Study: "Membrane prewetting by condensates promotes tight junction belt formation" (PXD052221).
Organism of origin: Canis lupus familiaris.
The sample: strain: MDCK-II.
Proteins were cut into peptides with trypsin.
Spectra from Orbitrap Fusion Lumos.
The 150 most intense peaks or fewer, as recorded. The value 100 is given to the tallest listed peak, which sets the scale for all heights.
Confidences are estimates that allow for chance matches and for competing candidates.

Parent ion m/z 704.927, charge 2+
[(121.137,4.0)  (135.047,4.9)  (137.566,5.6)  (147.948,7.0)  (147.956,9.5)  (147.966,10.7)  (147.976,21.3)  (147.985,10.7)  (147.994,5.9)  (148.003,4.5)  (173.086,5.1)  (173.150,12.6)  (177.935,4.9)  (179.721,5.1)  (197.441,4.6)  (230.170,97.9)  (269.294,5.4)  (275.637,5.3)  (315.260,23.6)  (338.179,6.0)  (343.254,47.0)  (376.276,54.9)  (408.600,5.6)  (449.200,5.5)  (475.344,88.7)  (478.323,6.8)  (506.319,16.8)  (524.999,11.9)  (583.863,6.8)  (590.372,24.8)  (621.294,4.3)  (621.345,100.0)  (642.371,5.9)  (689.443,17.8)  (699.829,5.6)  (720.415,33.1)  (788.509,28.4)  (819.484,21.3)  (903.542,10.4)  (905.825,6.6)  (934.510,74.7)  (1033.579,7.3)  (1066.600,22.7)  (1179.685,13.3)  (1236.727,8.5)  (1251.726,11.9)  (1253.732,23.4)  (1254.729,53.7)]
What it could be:
1) [+229.1629]-LYDVVDVK[+229.1629] (99%)
Mods: a TMT 6/10/11-plex tag on the N-terminus and a TMT 6/10/11-plex tag on K8
Bonds covered: 7 of 7
From protein: Ganglioside induced differentiation associated protein 2 (GDAP2, A0A8C0SIC4)
Protein's organism: Canis lupus
Measured neutral mass: 1407.839 Da
Stretches of unproven order: none
Peak assignments:
| m/z | ion |
|---|---|
| 376.28 | y1 |
| 475.34 | y2 |
| 590.37 | y3 |
| 689.44 | y4 |
| 788.51 | y5 |
| 903.54 | y6 |
| 1066.60 | y7 |
| 343.25 | b1 |
| 506.32 | b2 |
| 621.35 | b3 |
| 720.42 | b4 |
| 819.48 | b5 |
| 934.51 | b6 |
| 1033.58 | b7 |
| 315.26 | a1 |
| 478.32 | a2 |
| 230.17 | whole tag |